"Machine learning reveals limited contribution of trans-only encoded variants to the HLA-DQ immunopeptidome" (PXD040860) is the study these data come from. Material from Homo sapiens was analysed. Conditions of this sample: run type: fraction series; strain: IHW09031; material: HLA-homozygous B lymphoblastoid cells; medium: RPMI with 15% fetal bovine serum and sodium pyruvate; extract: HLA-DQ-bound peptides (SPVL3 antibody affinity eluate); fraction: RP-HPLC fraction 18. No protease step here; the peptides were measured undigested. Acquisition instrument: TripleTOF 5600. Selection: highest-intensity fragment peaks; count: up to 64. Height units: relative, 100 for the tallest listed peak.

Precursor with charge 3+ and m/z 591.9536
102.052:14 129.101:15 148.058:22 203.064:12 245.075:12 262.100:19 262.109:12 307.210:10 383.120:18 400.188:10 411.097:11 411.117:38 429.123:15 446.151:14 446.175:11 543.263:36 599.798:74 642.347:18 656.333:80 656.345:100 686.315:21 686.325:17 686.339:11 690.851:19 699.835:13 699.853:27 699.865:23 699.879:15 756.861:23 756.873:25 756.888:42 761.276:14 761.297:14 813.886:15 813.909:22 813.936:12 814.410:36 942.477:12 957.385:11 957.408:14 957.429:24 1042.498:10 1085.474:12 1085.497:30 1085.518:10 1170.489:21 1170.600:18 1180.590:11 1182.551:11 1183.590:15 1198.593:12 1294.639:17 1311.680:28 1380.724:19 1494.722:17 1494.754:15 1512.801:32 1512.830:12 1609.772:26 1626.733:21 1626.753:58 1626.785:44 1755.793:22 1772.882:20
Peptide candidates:
* KPVMDDQRDLISNNE, secure
Calculated mass: 1772.8363 Da; Bonds covered: 7 of 14; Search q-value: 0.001; Protein's organism: Homo sapiens; Neutral mass: 1772.839 Da
Labelled peaks: 102.052 -> imm. E, 148.058 -> y1, 245.075 -> y2-NH3, 262.100 -> y2, 307.210 -> b3-H2O, 400.188 -> internal DQR, 446.151 -> y4-NH3, 543.263 -> b9^2, 599.798 -> b10^2, 656.345 -> b11^2, 686.315 -> b6, 690.851 -> b12-H2O^2, 699.853 -> b12^2, 756.873 -> b13^2, 813.909 -> b14^2, 814.410 -> b14^2 13C, 942.477 -> y8-H2O, 1085.497 -> b9, 1170.600 -> a10, 1180.590 -> b10-H2O, 1198.593 -> b10, 1294.639 -> b11-NH3, 1311.680 -> b11, 1380.724 -> b12-H2O, 1494.722 -> b13-H2O, 1512.801 -> b13, 1609.772 -> b14-NH3, 1626.785 -> b14